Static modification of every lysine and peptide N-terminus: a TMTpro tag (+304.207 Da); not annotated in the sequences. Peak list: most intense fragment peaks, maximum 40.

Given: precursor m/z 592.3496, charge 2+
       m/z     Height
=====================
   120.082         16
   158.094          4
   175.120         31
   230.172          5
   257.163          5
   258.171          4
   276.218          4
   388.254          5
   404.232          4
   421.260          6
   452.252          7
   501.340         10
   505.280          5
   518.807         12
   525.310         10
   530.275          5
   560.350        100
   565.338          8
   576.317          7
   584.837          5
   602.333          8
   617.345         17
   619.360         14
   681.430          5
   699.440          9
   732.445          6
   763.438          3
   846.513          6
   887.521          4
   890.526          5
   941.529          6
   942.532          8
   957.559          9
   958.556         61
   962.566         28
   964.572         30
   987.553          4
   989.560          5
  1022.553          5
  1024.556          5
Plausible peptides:
1. M(ox)LPTFVR [98%]
Elemental formula: C48[13C]7H91N11[15N]2O13S; Monoisotopic mass: 1182.6756 Da; Error: +7.7 ppm
Peak labels:
- Imm-F, 120.082
- y1-NH3, 158.094
- y1, 175.120
- y2-NH3, 257.163
- y3-NH3, 404.232
- y3, 421.260
- b1, 452.252
- b2-CH4SO, 501.340
- y4-NH3, 505.280
- prec-CH4SO++, 560.350
- b2, 565.338
- y5-NH3, 602.333
- y5, 619.360
- b4-CH4SO, 699.440
- y6, 732.445
- b4, 763.438
- b5-CH4SO, 846.513

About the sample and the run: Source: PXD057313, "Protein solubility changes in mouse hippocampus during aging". The sample was prepared from Mus musculus. Recorded for this sample: run type: fraction series; material: hippocampus; fraction: 8. Digestion of the proteins employed trypsin. Fragmentation: HCD; instrument: Orbitrap Exploris 480.